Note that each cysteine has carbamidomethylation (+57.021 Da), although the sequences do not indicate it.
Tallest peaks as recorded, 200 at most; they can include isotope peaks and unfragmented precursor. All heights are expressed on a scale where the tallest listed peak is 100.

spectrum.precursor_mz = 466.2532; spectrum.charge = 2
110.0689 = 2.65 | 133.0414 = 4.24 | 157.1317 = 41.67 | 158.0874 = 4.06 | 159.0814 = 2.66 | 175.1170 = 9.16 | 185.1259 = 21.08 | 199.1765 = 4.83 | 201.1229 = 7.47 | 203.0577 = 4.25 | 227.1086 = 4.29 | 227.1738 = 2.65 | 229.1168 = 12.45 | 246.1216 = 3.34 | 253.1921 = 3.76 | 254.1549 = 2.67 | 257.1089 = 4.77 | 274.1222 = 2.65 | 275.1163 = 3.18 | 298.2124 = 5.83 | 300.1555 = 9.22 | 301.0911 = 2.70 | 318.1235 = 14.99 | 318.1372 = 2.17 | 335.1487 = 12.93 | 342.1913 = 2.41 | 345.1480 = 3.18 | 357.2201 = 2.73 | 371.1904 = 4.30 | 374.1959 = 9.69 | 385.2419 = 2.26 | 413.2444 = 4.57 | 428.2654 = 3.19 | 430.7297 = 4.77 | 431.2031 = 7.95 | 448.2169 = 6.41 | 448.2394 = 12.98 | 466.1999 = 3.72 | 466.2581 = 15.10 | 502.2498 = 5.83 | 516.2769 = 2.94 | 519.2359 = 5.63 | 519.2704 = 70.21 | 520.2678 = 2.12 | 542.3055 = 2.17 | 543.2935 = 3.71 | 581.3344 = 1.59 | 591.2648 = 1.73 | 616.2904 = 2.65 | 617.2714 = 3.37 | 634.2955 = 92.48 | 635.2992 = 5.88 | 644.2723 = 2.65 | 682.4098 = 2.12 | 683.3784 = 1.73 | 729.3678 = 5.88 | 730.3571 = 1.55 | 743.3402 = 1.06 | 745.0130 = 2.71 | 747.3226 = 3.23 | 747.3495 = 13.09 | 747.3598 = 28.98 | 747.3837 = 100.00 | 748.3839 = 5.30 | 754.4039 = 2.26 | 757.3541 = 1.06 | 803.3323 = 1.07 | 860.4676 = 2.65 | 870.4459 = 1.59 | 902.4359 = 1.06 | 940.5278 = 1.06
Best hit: ALLDALCR
Match probability: 0.99
Mods: only the fixed ones
Molecular formula: C39H70N12O12S
Calculated monoisotopic mass: 930.4957 Da
Mass error: -4.1 ppm
Intensity explained: 78%
Bonds covered: 7 of 7
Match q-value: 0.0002
Residues the ladder does not order: none
Peak assignments:
ion	m/z
y6	747.3837
y5	634.2955
y4	519.2704
a2	157.1317
b2	185.1259
p++	466.2581
y2-NH3	318.1235
y3	448.2394
y2	335.1487
internal-LD	229.1168
y6++	374.1959
internal-LDA	300.1555
y1	175.1170
y3-NH3	431.2031
internal-LD-CO	201.1229
y5 13C	635.2992
y6-H2O	729.3678
b3	298.2124
y4-NH3	502.2498
y6 13C	748.3839
internal-LL-CO	199.1765
y7++	430.7297
b4	413.2444
imm C(cam)	133.0414
y1-NH3	158.0874
y5-NH3	617.2714
internal-LL	227.1738
internal-LC	274.1222
y5-H2O	616.2904
y7	860.4676
a4	385.2419
y4 13C	520.2678
y6-NH3	730.3571

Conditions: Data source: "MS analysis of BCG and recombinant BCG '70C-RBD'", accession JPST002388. Proteolytic enzyme: trypsin. What were the spectra measured on? TripleTOF 5600.